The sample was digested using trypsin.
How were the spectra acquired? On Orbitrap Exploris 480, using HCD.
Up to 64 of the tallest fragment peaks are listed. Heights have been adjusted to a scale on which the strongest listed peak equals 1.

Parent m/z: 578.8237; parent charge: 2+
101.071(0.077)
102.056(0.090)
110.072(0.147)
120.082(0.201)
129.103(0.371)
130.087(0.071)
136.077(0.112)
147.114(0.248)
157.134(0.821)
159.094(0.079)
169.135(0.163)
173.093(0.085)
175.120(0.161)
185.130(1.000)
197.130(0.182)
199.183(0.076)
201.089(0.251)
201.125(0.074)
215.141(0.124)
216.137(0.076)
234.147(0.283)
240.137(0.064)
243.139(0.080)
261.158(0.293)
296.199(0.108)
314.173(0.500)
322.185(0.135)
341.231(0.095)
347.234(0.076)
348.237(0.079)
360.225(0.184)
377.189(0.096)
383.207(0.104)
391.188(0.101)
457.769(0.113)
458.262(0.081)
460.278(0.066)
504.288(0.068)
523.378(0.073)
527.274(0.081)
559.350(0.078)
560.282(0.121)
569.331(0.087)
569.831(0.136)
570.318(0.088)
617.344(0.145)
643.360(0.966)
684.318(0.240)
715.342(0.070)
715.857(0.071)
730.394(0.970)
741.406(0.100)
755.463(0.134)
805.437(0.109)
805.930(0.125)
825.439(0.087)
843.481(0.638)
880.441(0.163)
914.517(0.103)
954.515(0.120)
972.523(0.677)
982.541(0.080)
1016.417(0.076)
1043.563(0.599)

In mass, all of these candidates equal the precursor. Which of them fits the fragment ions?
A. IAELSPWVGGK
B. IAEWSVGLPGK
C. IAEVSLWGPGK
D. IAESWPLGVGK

A, IAELSPWVGGK.

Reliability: confident, 99%
Interpreted peaks: b2 (185.130); y7 (730.394); y6 (643.360); a2 (157.134); y9 (972.523); y8 (843.481); y10 (1043.563); b3 (314.173); y1-H2O (129.103); y3 (261.158); int AE (201.089); y1 (147.114); y4 (360.225); y6++ (322.185); y9-H2O (954.515); E immonium (102.056); prec-NH3++ (570.318); int AE-CO (173.093); W immonium (159.094); int LS (201.125); y1-NH3 (130.087)